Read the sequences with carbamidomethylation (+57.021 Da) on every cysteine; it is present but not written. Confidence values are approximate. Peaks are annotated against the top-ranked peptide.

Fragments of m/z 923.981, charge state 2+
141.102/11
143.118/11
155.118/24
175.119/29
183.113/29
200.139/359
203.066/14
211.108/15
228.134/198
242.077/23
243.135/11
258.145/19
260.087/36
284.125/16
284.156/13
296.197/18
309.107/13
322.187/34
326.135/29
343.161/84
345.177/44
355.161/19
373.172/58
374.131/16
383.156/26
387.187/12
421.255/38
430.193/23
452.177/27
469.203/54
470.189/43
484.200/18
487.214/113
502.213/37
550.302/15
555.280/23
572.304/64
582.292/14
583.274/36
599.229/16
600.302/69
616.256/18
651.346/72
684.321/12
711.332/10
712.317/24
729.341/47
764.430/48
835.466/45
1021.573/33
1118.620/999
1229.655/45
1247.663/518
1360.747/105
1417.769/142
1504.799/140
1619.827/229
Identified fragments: y1+ at 175.119; a2+ at 200.139; internal-DS at 203.066; b2-NH3+ at 211.108; b2+ at 228.134; internal-DSG-H2O at 242.077; internal-IE at 243.135; internal-SGI at 258.145; internal-DSG at 260.087; y2+ at 322.187; b3-NH3+ at 326.135; b3+ at 343.161; internal-IDSG at 373.172; internal-SGIE at 387.187; y3+ at 421.255; b4+ at 430.193; b5-H2O+ at 469.203; b5-NH3+ at 470.189; b5+ at 487.214; y4+ at 550.302; a6+ at 572.304; b6-H2O+ at 582.292; b6-NH3+ at 583.274; b6+ at 600.302; y5+ at 651.346; b7-H2O+ at 711.332; b7-NH3+ at 712.317; b7+ at 729.341; y6+ at 764.430; y7+ at 835.466; y9+ at 1021.573; y10+ at 1118.620; y11-H2O+ at 1229.655; y11+ at 1247.663; y12+ at 1360.747; y13+ at 1417.769; y14+ at 1504.799; y15+ at 1619.827
ID: NIDSGIEPVSAITEVFR
Est. probability: 99%
PTMs: none
Elemental formula: C81H131N21O28
Theoretical neutral mass: 1845.9472 Da
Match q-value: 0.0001
Source protein: Putative GTP binding protein (NVIE_006170, A0A060HHK9)
Residues: 159-175
Species: Nitrososphaera viennensis
Precursor neutral mass: 1845.947 Da

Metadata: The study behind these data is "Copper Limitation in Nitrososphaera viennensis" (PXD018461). The sample comes from Nitrososphaera viennensis EN76. Sample conditions: strain: EN76; material: cells; treatment: copper limitation (TETA chelator); time: 13 days; extract: TRIzol protein extract. Proteins were cut into peptides with trypsin. The spectra were recorded on Q Exactive Plus. Processing: isotope clusters collapsed and converted to charge 1; other peaks left as measured.